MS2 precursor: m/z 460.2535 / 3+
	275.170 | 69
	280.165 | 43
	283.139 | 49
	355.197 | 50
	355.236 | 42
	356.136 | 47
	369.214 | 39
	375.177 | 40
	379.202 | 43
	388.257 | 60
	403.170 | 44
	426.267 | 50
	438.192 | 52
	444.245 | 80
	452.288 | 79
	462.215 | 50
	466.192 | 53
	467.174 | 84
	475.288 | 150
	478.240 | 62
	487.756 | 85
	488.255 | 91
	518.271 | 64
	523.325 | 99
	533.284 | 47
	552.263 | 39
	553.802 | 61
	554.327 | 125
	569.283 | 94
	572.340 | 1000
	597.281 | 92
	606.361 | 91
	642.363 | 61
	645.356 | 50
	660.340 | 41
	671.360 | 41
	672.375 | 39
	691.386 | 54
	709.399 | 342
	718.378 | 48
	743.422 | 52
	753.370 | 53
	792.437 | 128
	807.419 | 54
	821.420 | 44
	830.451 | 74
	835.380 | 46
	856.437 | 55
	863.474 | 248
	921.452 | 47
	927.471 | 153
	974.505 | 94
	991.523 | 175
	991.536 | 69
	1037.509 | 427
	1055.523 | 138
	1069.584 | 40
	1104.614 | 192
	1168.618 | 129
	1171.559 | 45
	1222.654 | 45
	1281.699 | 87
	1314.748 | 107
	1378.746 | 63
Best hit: PLIQAM(ox)HPSLAGK
Match probability: 99%
Modifications: oxidation on M6; Precursor error: -3.8 ppm; Share of listed intensity explained: 56%; Source protein: Polyadenylate-binding protein 1 (Pabpc1, P29341); Position in protein: 568-580; Species: Mus musculus; Observed mass: 1377.739 Da
Ion assignments:
572.340: y6
709.399: y7
863.474: y9-CH4SO
1104.614: y11-CH4SO
927.471: y9
475.288: y5
1055.523: y10
1168.618: y11
792.437: y8-CH4SO
554.327: y6-H2O
523.325: b5
606.361: b6-CH4SO
1281.699: y12
452.288: b4
991.536: y10-CH4SO
275.170: y3
1378.746: prec
388.257: y4
856.437: y8
691.386: y7-H2O
807.419: b7
743.422: b7-CH4SO
355.236: int(LIQ)
369.214: int(PSLA)

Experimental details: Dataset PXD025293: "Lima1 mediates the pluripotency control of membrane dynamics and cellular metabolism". Sample organism: Mus musculus. Experimental condition: treatment: proximity-dependent biotinylation of Lima1 interactors; extract: anti-biotin antibody enrichment of biotinylated peptides. The proteins had been digested by trypsin. For these measurements the instrument was timsTOF Pro. Charge deconvolution was applied to those fragments whose charge was readable.